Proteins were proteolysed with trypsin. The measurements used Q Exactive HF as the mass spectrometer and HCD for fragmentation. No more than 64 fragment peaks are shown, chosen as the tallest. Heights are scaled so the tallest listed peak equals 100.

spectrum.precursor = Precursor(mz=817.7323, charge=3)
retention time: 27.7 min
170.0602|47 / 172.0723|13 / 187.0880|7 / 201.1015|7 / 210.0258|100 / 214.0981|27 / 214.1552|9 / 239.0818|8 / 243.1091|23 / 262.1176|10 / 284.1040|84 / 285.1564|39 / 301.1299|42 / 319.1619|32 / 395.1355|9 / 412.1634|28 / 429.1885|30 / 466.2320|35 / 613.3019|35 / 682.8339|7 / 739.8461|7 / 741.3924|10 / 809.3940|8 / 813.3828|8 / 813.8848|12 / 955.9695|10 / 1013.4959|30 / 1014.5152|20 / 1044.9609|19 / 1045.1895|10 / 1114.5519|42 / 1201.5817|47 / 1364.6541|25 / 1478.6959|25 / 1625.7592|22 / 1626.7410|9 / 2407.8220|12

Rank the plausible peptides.
WNQINGLFNYSTGSQKFFGDK
Assignment confidence: 0.99
Other candidates: n/a

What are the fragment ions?
172.0723 -> internal NG | 243.1091 -> internal NQ | 262.1176 -> internal FN | 284.1040 -> b2-NH3 | 285.1564 -> internal ING | 301.1299 -> b2 | 319.1619 -> y3 | 412.1634 -> b3-NH3 | 429.1885 -> b3 | 466.2320 -> y4 | 613.3019 -> y5 | 682.8339 -> y12++ | 739.8461 -> y13++ | 741.3924 -> y6 | 809.3940 -> b7-NH3 | 813.3828 -> y14++ | 813.8848 -> y14++ iso1 | 1013.4959 -> y9 | 1114.5519 -> y10 | 1201.5817 -> y11 | 1364.6541 -> y12 | 1478.6959 -> y13 | 1625.7592 -> y14

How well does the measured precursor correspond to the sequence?
The calculated m/z equals 817.7291; accordingly, the error equals +3.9 ppm.

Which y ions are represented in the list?
y3, y4, y5, y6, y9, y10, y11, y12, y13 and y14.